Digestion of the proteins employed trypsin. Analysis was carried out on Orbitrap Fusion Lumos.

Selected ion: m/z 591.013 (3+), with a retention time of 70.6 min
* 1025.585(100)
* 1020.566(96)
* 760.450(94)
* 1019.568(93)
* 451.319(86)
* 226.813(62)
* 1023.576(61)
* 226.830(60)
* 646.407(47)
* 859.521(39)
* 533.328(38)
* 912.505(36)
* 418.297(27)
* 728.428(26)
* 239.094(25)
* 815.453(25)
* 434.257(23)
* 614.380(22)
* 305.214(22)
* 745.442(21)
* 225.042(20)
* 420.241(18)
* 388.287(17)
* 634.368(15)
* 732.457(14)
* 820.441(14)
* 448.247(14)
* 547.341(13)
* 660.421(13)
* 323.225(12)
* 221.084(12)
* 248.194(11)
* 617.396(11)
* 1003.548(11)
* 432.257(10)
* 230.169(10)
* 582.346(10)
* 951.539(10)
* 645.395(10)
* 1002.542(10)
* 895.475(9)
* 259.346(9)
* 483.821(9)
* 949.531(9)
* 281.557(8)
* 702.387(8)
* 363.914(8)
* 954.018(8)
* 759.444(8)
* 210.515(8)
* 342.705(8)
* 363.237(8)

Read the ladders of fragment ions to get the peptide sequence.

The precursor at m/z 591.013, charge 3+, has a neutral mass of 1770.017 Da.

y ladder from the C-terminus, baseline water + proton = 19.018:
y1 451.319: +432.301 = K(+304.21)
y2 614.380: +163.061 = Y
y3 728.428: +114.048 = N
y4 815.453: +87.025 = S
y5 912.505: +97.052 = P
Spacing between the final y ion and MH+: 858.52 = a gap of unknown composition

b series | from N-terminus | start H+ (1.007):
b1 420.241: +419.234 = D with the terminal +304.21
b2 533.328: +113.087 = L/I
b3 646.407: +113.079 = L/I
b4 760.450: +114.043 = N
b5 859.521: +99.071 = V

It matches [TMTpro]-DLLNVPSNYK[TMTpro], which is 1770.017 Da by calculation. The masses do not tell L from I, so that choice is not read from the ladders.

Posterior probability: 0.99
Ion assignments:
mz,ion
451.319,y1
614.380,y2
728.428,y3
815.453,y4
912.505,y5
420.241,b1
533.328,b2
646.407,b3
760.450,b4
859.521,b5
895.475,y5-NH3
448.247,y5-NH3²⁺
1025.585,b7-H2O
732.457,a4
305.214,cleaved tag